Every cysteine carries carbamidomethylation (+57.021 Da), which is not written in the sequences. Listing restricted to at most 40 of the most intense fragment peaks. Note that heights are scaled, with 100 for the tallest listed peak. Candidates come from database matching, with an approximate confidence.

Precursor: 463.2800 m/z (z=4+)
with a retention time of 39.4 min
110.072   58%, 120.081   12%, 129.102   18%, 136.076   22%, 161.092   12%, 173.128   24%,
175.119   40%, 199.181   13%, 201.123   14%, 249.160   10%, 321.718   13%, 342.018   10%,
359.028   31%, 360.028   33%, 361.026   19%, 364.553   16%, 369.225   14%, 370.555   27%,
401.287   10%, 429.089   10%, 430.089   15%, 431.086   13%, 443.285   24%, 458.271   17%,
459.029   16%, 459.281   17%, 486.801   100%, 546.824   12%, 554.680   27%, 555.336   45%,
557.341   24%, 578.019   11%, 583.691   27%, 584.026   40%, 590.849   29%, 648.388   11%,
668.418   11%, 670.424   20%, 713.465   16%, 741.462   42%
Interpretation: TSLRVIAHSSIQRILR
Probability: 99%
Molecular formula: C80H144N28O22 | Calculated monoisotopic mass: 1849.1010 Da | Mass error: -5.5 ppm | Intensity explained: 69% | Bond coverage: 10 of 15 | Order not shown by the fragments: L3-R4, S10-R13
Matched peaks:
175.119 y1
401.287 y3
443.285 y7(2+)
486.801 y8(2+)
555.336 y9(2+)
370.555 y9(3+)
590.849 y10(2+)
554.680 y14(3+)
583.691 y15(3+)
458.271 b4
557.341 b5
670.424 b6
741.462 b7
668.418 y5-NH3
161.092 a2
713.465 a7
459.029 precursor-NH3(4+)
173.128 internal-SL-CO
201.123 internal-SL
110.072 immonium H
459.281 precursor-NH3(4+) iso1
584.026 y15(3+) iso1

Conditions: Derived from Homo sapiens. Protein cleavage by trypsin. Fragmentation used: HCD.